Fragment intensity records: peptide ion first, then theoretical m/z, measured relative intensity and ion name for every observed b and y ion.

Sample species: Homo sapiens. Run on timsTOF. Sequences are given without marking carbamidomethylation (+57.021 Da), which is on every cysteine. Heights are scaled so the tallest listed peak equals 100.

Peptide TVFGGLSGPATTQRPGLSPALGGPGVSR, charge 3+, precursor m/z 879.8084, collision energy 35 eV
348.19 100 b3
405.21 43 b4
455.76 66 y10++
462.23 39 b5
499.27 68 y11++
572.32 77 y6
575.32 66 b6
629.34 64 y7
632.85 51 y14++
662.35 72 b7
687.36 55 b14++
710.90 63 y15++
719.37 35 b8
742.42 21 y8
813.46 16 y9
816.43 23 b9
820.94 35 b17++
825.46 46 y17++
864.46 40 b18++
875.98 82 y18++
887.46 31 b10
910.51 55 y10
911.50 31 y19++
960.03 64 y20++
988.51 77 b11
988.54 86 y21++
997.54 37 y11
1005.04 32 b21++
1032.05 61 y22++
1033.56 88 b22++
1062.07 19 b23++
1088.60 41 y23++
1117.11 52 y24++
1139.10 44 b25++
1145.62 52 y25++
1219.15 36 y26++

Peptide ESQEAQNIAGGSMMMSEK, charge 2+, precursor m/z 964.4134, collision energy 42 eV
474.18 66 b4
494.23 100 y4
545.22 44 b5
625.27 74 y5
673.28 66 b6
756.31 25 y6
843.34 52 y7
900.36 86 y8
900.41 69 b8
957.38 60 y9
971.44 73 b9
1028.42 48 y10
1028.46 36 b10
1141.51 59 y11
1255.55 53 y12
1383.61 56 y13

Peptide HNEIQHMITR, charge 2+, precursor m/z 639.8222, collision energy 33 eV
252.11 44 b2
381.15 37 b3
494.24 37 b4
622.29 100 b5
785.41 48 y6
890.39 24 b7
1003.48 12 b8
1027.54 49 y8

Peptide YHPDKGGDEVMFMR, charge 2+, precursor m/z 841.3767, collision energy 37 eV
301.13 100 b2
513.21 50 b4
698.33 66 b6
812.38 39 y6
984.43 59 y8
1041.45 37 y9
1381.62 92 y12

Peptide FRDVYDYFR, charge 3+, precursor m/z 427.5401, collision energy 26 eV
304.18 24 b2
322.19 58 y2
382.17 34 y5++
419.20 16 b3
485.25 30 y3
489.22 42 y7++
518.27 76 b4
567.27 42 y8++
600.28 100 y4
681.34 22 b5
763.34 30 y5
796.36 17 b6

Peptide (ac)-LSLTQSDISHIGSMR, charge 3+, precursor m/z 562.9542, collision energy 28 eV
243.13 15 b2
450.21 51 y4
457.27 32 b4
551.77 56 y10++
563.30 60 y5
585.32 54 b5
615.80 51 y11++
666.32 75 y12++
722.86 56 y13++
766.38 100 y14++
787.38 28 b7
787.39 36 y7
900.47 60 b8
987.50 29 b9
1015.50 19 y9
1124.56 24 b10

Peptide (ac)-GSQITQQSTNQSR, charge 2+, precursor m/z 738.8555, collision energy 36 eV
390.21 100 y3
428.21 59 b4
785.38 30 b7
820.39 28 y7
872.41 34 b8
948.45 46 y8
973.46 32 b9
1049.50 67 y9

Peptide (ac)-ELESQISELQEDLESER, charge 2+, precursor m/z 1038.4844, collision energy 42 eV
391.19 50 y3
414.19 31 b3
501.22 17 b4
520.24 23 y4
629.28 100 b5
633.32 17 y5
742.36 17 b6
748.35 26 y6
829.39 37 b7
877.39 52 y7
958.44 24 b8
1005.45 11 y8
1071.52 12 b9
1118.53 20 y9
1199.58 16 b10
1247.57 22 y10
1328.62 11 b11
1334.61 34 y11
1443.65 15 b12

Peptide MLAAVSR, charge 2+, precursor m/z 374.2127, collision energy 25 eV
245.13 20 b2
387.21 24 b4
432.26 13 y4
486.27 35 b5
503.29 100 y5
573.31 26 b6

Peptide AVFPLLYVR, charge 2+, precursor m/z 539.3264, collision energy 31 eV
318.18 13 b3
415.23 8 b4
437.25 9 y3
550.33 59 y4
663.42 41 y5
760.47 100 y6
804.47 10 b7
907.54 23 y7
1006.61 26 y8

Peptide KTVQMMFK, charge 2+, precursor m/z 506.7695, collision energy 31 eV
294.18 47 y2
425.22 93 y3
457.28 37 b4
556.26 52 y4
588.32 18 b5
684.32 98 y5
719.36 31 b6
783.39 69 y6
866.43 38 b7
884.44 100 y7

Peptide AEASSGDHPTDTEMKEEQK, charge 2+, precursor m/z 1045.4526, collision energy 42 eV
275.17 64 y2
533.26 100 y4
618.24 69 b7
661.35 37 y5
755.30 53 b8
953.40 28 b10
1022.48 26 y8
1335.61 20 y11
1429.55 33 b14

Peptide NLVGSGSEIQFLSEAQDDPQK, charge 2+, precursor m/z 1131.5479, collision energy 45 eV
327.20 43 b3
372.22 26 y3
471.26 42 b5
487.25 47 y4
528.28 55 b6
602.28 68 y5
615.31 73 b7
730.34 47 y6
744.35 27 b8
801.37 71 y7
857.44 40 b9
930.42 18 y8
985.49 29 b10
1017.45 59 y9
1130.53 43 y10
1132.56 100 b11
1245.65 42 b12
1277.60 36 y11
1332.68 39 b13
1461.72 37 b14
1518.74 39 y13